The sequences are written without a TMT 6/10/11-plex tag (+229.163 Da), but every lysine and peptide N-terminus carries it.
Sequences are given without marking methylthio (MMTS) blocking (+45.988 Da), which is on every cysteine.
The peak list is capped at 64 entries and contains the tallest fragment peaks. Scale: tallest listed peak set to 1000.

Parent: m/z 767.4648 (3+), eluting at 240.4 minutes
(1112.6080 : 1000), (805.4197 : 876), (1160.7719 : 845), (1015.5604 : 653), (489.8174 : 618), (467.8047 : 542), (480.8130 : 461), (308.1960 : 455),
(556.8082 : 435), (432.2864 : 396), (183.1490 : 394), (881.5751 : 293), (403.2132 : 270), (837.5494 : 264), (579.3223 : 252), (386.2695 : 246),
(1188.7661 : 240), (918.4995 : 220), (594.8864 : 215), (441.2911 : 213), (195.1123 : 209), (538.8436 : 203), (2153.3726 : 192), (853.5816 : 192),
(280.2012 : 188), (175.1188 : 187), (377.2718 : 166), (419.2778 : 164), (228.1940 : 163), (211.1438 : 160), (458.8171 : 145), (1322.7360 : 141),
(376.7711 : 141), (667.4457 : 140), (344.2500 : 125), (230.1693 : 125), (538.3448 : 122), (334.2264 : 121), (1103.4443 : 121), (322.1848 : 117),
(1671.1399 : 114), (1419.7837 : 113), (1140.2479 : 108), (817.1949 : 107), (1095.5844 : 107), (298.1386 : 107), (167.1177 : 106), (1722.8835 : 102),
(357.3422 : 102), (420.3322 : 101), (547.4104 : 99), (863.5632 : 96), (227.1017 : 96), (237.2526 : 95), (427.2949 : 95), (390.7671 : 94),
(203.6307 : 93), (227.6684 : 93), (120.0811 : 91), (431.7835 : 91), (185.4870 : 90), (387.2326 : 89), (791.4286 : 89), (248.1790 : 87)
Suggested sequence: RPLALTPPLPPLPEASVFR (99%)
PTMs: only the fixed ones
Elemental formula: C106[13C]4H179N26[15N]O26
Calculated monoisotopic mass: 2299.3619 Da
Error: +4.6 ppm
Intensity explained: 72%
Bonds covered: 13 of 18
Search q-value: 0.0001
Species: Oryctolagus cuniculus
Precursor neutral mass: 2299.373 Da
Order not fixed by the main ion series: P2-A4, P13-E14, A15-V17
Fragment annotation: 175.1188 (y1), 322.1848 (y2), 579.3223 (y5), 805.4197 (y7), 403.2132 (y7++), 918.4995 (y8), 1015.5604 (y9), 1112.6080 (y10), 556.8082 (y10++), 1322.7360 (y12), 386.2695 (b1), 667.4457 (b4), 334.2264 (b4++), 390.7671 (b5++), 881.5751 (b6), 441.2911 (b6++), 489.8174 (b7++), 538.3448 (b8++), 1188.7661 (b9), 594.8864 (b9++), 1095.5844 (y10-NH3), 863.5632 (b6-H2O), 432.2864 (b6-H2O++), 480.8130 (b7-H2O++), 853.5816 (a6), 1160.7719 (a9), 167.1177 (internal PP-CO), 183.1490 (internal PL-CO), 195.1123 (internal PP), 211.1438 (internal PL), 227.1017 (internal PE), 298.1386 (internal PEA), 308.1960 (internal PPL), 120.0811 (imm(F)), 230.1693 (intact tag)

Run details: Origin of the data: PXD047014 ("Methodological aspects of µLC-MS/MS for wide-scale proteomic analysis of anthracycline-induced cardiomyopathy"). Organism of origin: Oryctolagus cuniculus. Sample details: strain: New Zealand White; material: left ventricular myocardium; tmt channels: daunorubicin-treated and saline control, 3 animals each. The protease used was trypsin. Fragmentation was carried out by HCD, with Q Exactive as the instrument.